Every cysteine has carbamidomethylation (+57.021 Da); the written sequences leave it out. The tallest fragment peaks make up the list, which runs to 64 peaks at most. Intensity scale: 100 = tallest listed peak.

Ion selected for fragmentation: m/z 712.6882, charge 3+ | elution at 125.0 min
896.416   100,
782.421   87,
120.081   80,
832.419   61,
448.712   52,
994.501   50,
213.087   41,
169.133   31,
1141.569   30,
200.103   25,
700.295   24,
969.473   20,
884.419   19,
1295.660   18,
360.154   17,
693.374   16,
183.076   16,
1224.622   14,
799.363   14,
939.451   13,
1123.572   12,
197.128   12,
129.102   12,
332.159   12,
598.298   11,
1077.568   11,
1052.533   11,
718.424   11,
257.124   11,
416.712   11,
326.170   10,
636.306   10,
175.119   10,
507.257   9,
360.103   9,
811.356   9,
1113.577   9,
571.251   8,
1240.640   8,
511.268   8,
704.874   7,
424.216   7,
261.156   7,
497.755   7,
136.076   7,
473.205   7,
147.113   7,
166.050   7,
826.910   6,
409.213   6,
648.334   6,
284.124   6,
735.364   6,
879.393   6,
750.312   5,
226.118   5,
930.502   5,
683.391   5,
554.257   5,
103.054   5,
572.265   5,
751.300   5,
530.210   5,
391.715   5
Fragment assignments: 896.416 (y7), 782.421 (b7), 120.081 (Imm-F), 832.419 (y7-CH4SO), 448.712 (y7²⁺), 994.501 (b9), 213.087 (internal PD), 1141.569 (b10), 700.295 (y5), 360.154 (internal PDF), 693.374 (b6-H2O), 799.363 (y6), 197.128 (b2-CH4SO), 129.102 (y1-H2O), 598.298 (b5), 1077.568 (b10-CH4SO), 718.424 (b7-CH4SO), 416.712 (y7-CH4SO²⁺), 326.170 (internal PVE), 507.257 (y4-CH4SO), 1113.577 (a10), 571.251 (y4), 1240.640 (b11), 511.268 (b4), 424.216 (y3), 261.156 (y2), 497.755 (b9²⁺), 136.076 (Imm-Y), 473.205 (internal PVEM(+15.99)), 147.113 (y1), 284.124 (internal APD), 735.364 (y6-CH4SO), 879.393 (y7-NH3), 750.312 (internal PVEM(+15.99)YN), 930.502 (b9-CH4SO), 391.715 (b7²⁺)
ID: M(+15.99)ILHSIAPDFVPVEM(+15.99)YNK
How sure: confident
Modified residues: oxidation on M1 and oxidation on M15
Formula: C97H150N22O28S2
Explained intensity: 71%
Protein: DNA-directed RNA polymerase subunit beta' (rpoC, B9L7J7)
Protein positions: 568-585
Observed mass: 2135.043 Da

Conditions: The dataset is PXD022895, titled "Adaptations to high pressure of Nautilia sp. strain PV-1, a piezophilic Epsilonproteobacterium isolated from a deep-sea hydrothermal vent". Sample source (organism): Nautilia sp. PV-1. Experimental condition: strain: PV-1; material: cells; genome: NZ_CP026530. Protein digestion was performed with trypsin. Acquired on Q Exactive HF.